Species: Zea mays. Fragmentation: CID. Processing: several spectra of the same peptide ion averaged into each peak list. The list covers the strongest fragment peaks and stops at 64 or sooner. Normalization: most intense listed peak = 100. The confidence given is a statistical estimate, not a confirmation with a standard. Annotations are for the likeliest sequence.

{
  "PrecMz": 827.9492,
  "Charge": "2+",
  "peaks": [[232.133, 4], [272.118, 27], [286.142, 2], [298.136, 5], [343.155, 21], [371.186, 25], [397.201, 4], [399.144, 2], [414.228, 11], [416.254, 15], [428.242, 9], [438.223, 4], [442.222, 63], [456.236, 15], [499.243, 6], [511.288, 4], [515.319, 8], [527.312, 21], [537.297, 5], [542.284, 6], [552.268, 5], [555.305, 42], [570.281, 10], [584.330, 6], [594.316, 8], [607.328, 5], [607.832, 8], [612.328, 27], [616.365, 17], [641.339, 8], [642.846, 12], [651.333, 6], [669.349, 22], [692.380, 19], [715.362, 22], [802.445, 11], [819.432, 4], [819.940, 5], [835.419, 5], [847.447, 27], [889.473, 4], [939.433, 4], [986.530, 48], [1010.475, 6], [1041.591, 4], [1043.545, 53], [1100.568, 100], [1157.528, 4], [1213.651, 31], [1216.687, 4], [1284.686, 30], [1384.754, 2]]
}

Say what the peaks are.
y2 +GR 232.13 | y4 +AL 416.25 | y5 +V 515.32 | y6 +T 616.37 | y7 +W 802.45 | y8 +S 889.47 | y9 +P 986.53 | y10 +G 1043.55 | y11 +G 1100.57 | y12 +L 1213.65 | y12++ 607.33 | y13 +A 1284.69 | y13++ 642.85 | y14++ +V 692.38 | b3 +DGV 272.12 | b4 +V 371.19 | b5 +A 442.22 | b6 +L 555.31 | b7 +G 612.33 | b8 +G 669.35 | b6-H2O 537.30 | b7-H2O 594.32 | b8-H2O 651.33 | b10-H2O 835.42 | a5 414.23 | a6 527.31 | a7 584.33 | prec-NH3++ 819.43 | y12++ isotope 607.83 | prec-NH3++ isotope 819.94

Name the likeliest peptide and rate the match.
  DGVVALGGPSWTVALGR (prob. 99%)

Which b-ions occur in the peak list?
b3, b4, b5, b6, b7 and b8.